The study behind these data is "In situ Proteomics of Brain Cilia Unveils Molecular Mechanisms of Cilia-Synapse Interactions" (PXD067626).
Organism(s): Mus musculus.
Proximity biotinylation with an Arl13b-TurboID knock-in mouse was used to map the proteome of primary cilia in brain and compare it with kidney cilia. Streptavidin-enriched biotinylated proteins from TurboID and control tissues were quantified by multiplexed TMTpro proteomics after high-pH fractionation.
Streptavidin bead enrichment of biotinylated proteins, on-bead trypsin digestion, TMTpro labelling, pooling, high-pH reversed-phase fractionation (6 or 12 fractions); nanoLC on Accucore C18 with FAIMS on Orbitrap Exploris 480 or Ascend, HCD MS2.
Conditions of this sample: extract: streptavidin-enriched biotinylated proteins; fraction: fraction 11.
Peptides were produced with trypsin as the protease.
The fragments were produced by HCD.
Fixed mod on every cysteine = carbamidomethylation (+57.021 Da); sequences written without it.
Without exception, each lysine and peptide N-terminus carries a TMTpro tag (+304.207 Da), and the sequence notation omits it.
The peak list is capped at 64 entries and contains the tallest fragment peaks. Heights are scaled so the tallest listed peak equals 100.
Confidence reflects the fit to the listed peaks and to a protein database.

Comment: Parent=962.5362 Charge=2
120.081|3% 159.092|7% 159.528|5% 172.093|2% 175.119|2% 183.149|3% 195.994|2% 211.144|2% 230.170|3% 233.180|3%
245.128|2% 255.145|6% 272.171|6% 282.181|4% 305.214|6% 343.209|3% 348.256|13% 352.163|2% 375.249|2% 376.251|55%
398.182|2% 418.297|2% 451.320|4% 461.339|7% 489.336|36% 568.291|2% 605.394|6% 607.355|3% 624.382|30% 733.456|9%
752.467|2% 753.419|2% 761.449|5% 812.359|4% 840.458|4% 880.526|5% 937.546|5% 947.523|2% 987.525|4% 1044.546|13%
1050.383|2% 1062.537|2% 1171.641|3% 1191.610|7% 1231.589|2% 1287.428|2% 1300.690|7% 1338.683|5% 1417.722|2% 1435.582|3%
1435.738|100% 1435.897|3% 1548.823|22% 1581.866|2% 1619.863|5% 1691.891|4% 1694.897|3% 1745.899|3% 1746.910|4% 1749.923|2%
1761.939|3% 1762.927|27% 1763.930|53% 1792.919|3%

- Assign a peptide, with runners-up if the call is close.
  ALPFFGFSEPLAAPR (very strong, 99%)

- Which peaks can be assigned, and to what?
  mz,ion
120.081,imm. F
175.119,y(1)
183.149,int. LP-CO
211.144,int. LP
245.128,int. PF
255.145,y(2)-NH3
272.171,y(2)
282.181,int. PLA
305.214,intact tag
343.209,y(3)
348.256,a(1)
352.163,int. FFG
376.251,b(1)
461.339,a(2)
489.336,b(2)
607.355,y(6)-NH3
624.382,y(6)
733.456,b(4)
753.419,y(7)
840.458,y(8)
880.526,b(5)
937.546,b(6)
987.525,y(9)
1044.546,y(10)
1171.641,b(8)
1191.610,y(11)
1300.690,b(9)
1338.683,y(12)
1417.722,y(13)-H2O
1435.738,y(13)
1548.823,y(14)
1581.866,b(12)

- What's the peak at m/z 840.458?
  m/z 840.458 = y(8); the last 8 residues (SEPLAAPR), charge 1+.

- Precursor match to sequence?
  The expected m/z is 962.5362, making the error 0.0 ppm.

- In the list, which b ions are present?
  b1, b2, b4, b5, b6, b8, b9 and b12.

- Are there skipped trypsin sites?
  No missed sites.